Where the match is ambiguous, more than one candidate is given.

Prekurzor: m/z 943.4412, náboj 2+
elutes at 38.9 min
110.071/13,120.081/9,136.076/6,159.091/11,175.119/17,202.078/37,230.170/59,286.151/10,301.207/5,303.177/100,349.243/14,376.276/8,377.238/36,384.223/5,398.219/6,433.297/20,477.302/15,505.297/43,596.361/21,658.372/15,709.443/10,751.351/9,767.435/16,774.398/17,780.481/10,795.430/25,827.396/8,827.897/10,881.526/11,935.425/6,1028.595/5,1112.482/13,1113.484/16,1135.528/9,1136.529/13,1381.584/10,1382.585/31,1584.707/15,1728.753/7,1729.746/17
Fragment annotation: y1 175.119, y2 303.177, y5 751.351, y8 1112.482, y11 1381.584, b1 377.238, b2 505.297, b5 774.398, b8 1135.528, y2-NH3 286.151, a1 349.243, a2 477.302, imm F 120.081, imm W 159.091, intact tag 230.170, y8 iso1 1113.484, b8 iso1 1136.529
Rank 1: (tmt)-FQPGDTMEWFDQR (high)
Elemental formula: C82[13C]4H121N20[15N]O25S; Precursor error: +0.6 ppm; Matched intensity: 57%; Backbone bonds with an ion: 6 of 12; Observed mass: 1884.868 Da; Stretches of unproven order: P3-D5, T6-E8, W9-D11

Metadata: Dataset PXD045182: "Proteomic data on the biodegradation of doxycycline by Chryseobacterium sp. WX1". Sampled organism(s): Chryseobacterium sp. P567. Conditions of this sample: strain: WX1; material: cells; time: 24 h; medium: doxycycline degradation medium. Cleaved with trypsin. Acquisition details: instrument Orbitrap Exploris 480, fragmentation HCD.